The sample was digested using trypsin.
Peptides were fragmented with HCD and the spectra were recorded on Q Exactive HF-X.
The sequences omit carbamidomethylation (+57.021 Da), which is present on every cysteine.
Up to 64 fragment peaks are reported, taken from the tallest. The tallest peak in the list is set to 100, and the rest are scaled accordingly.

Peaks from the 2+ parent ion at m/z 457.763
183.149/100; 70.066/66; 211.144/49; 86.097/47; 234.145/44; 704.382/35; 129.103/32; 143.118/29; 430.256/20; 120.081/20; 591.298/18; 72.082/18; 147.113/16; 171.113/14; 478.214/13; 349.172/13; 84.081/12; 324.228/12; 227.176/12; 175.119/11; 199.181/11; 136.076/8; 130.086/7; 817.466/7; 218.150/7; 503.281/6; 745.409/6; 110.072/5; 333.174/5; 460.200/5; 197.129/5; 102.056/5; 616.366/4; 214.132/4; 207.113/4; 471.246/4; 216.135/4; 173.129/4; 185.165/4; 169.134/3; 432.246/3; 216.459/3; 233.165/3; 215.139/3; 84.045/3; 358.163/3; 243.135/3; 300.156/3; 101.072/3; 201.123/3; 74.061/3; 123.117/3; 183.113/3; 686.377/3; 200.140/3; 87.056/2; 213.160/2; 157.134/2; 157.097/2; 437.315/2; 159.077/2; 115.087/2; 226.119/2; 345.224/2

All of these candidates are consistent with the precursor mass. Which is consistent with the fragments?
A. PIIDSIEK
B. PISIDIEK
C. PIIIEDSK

The answer is C.

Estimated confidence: 99%
Annotation:
a2 183.149
imm(P) 70.066
b2 211.144
imm(L/I) 86.097
y2 234.145
y6 704.382
y1-H2O 129.103
y5 591.298
y1 147.113
y4 478.214
y3 349.172
imm(K-NH3) 84.081
b3 324.228
internal II 227.176
internal II-CO 199.181
y1-NH3 130.086
y7 817.466
y4-H2O 460.200
imm(E) 102.056
internal IIED 471.246
y2-H2O 216.135
internal IE-CO 215.139
imm(E-H2O) 84.045
internal IED 358.163
internal IE 243.135
y6-H2O 686.377
b4 437.315